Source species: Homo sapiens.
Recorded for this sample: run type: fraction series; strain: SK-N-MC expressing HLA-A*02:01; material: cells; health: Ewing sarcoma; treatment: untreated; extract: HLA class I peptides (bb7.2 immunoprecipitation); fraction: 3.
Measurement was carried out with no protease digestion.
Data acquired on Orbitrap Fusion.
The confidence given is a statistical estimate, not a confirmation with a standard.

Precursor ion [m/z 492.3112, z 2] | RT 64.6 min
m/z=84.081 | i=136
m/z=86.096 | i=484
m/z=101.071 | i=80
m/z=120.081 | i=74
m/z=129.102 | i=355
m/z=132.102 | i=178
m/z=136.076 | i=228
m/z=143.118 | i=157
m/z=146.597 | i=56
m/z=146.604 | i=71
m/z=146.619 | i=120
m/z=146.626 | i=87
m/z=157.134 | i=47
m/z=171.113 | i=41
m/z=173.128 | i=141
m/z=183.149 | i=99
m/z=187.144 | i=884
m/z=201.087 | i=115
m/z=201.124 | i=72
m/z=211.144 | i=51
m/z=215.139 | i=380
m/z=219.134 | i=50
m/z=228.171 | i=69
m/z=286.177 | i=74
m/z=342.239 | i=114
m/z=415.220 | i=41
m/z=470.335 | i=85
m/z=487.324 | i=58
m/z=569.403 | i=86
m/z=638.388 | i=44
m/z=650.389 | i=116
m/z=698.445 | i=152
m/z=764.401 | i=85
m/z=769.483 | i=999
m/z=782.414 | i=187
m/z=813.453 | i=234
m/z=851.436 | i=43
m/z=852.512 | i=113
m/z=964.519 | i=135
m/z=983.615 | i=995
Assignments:
132.102: y1 +L
342.239: y3 +PI
470.335: y4 +K
569.403: y5 +V
698.445: y6 +E
769.483: y7 +A
215.139: b2 +TL
286.177: b3 +A
415.220: b4 +E
852.512: b8
187.144: a2
983.615: precursor
183.149: PI-CO internal
201.087: AE internal
211.144: PI internal
228.171: VK internal
84.081: immonium K-NH3
86.096: immonium L/I
Possible sequences: {"TLAEVKPIL": "near certain"}
Modified residues: none; Molecular formula: C46H82N10O13; Matched intensity: 67%; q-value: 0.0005; Source protein: Cytoplasmic tRNA 2-thiolation protein 2 (CTU2, Q2VPK5); Position in protein: 129-137; Protein's organism: Homo sapiens; Observed mass: 982.608 Da; Stretches of unproven order: T1-L2, P7-I8